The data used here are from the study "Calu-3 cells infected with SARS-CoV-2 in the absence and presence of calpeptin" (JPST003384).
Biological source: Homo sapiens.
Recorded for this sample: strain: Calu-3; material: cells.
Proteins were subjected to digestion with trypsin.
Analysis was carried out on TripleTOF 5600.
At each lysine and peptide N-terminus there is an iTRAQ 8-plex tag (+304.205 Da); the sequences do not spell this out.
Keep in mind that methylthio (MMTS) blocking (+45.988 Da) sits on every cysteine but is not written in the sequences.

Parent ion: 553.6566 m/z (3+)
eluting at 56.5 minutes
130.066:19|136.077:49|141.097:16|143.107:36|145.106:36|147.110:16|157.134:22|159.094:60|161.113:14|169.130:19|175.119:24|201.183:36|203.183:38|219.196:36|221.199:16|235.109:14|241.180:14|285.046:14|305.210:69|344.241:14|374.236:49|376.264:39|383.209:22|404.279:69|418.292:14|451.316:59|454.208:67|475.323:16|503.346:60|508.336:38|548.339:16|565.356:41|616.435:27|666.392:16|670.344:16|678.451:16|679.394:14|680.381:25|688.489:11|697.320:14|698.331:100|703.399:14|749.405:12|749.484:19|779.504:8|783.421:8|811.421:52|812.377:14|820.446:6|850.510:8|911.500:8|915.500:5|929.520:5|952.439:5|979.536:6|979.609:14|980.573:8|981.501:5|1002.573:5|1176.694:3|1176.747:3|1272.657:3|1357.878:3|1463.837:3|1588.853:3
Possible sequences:
1. CPFIVALNK (confidence 0.99)
Modifications: only the fixed ones; Chemical formula: C62[13C]14H127N17[15N]2O17S2; Calculated mass: 1657.9509 Da; Error: -1.8 ppm; Intensity explained: 31%; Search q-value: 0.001; Source protein: Eukaryotic translation initiation factor 5B (EIF5B, O60841); Protein's organism: Homo sapiens; Residues whose order the peaks leave open: P2-F3
Ions assigned:
451.316: y1
565.356: y2
678.451: y3
749.484: y4
454.208: b1
698.331: b3
811.421: b4
981.501: b6
548.339: y2-17
670.344: a3
783.421: a4
305.210: cleaved tag